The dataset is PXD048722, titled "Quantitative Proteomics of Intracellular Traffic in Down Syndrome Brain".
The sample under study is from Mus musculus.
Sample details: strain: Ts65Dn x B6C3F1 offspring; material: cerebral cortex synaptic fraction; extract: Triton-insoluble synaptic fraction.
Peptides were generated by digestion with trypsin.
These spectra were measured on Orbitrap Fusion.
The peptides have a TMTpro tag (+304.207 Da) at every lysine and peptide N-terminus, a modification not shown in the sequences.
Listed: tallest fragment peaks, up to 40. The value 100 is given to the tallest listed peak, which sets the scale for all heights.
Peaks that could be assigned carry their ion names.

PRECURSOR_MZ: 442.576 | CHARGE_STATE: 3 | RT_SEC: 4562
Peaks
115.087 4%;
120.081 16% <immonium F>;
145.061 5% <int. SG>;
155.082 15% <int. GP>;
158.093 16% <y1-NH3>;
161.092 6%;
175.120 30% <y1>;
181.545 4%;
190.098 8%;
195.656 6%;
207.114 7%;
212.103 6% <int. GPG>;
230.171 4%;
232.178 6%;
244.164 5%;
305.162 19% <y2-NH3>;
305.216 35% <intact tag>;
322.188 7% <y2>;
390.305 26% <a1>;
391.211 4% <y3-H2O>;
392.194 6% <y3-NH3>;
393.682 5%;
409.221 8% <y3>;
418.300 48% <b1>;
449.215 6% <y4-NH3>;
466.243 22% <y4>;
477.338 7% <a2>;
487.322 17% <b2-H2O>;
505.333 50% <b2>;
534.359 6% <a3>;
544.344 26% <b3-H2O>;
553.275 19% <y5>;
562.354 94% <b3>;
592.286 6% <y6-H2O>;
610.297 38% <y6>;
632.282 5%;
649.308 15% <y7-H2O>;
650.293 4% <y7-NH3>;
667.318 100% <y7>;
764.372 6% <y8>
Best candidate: LSGPGGSGSFR
Estimated confidence: high, 99%
Formula: C51[13C]7H93N15[15N]2O18
Calculated monoisotopic mass: 1324.7060 Da
Explained intensity: 91%
Backbone bonds with an ion: 10 of 10
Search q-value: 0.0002
Protein match: Alpha-internexin (Ina, P46660)
Location: 29-39
Species: Mus musculus
Neutral mass: 1324.706 Da